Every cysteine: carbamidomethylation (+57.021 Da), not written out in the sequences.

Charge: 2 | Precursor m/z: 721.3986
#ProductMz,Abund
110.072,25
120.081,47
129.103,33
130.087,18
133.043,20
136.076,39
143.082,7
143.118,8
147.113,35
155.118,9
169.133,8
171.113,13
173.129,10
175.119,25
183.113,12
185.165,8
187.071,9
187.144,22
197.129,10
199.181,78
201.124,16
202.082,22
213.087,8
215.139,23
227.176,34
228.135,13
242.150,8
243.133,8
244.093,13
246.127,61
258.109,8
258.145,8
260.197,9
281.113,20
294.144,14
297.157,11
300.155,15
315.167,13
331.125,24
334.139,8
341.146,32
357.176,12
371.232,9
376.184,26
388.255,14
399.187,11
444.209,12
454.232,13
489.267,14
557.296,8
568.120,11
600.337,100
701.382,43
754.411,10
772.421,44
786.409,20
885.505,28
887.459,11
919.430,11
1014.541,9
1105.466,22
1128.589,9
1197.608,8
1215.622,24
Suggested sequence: ILSNELATPDQLK, 99%
Modifications: none
Chemical formula: C63H108N16O22
Theoretical neutral mass: 1440.7824 Da
Matched intensity: 49%
Cleavages seen: 10 of 12
Order not shown by the fragments: P9-D10
Fragment annotation: 129.103 (y1-H2O) | 130.087 (y1-NH3) | 147.113 (y1) | 199.181 (a2) | 227.176 (b2) | 260.197 (y2) | 297.157 (LSN-H2O internal) | 315.167 (LSN internal) | 331.125 (SNE internal) | 341.146 (PDQ internal) | 357.176 (NEL internal) | 371.232 (y3-NH3) | 388.255 (y3) | 444.209 (LSNE internal) | 454.232 (PDQL internal) | 557.296 (b5) | 600.337 (y5) | 701.382 (y6) | 754.411 (y7-H2O) | 772.421 (y7) | 885.505 (y8) | 1014.541 (y9) | 1128.589 (y10) | 1197.608 (y11-H2O) | 1215.622 (y11)

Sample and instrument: Species in the dataset: Spodoptera frugiperda and Trichoplusia ni. Recorded for this sample: strain: Sf21; material: cells; extract: tryptic peptides, high pH reversed-phase prefractionated; method: MaxQuant Andromeda peak list, HCD FTMS. Protease for the digest: trypsin. Processing: isotope clusters collapsed and converted to charge 1; other peaks left as measured.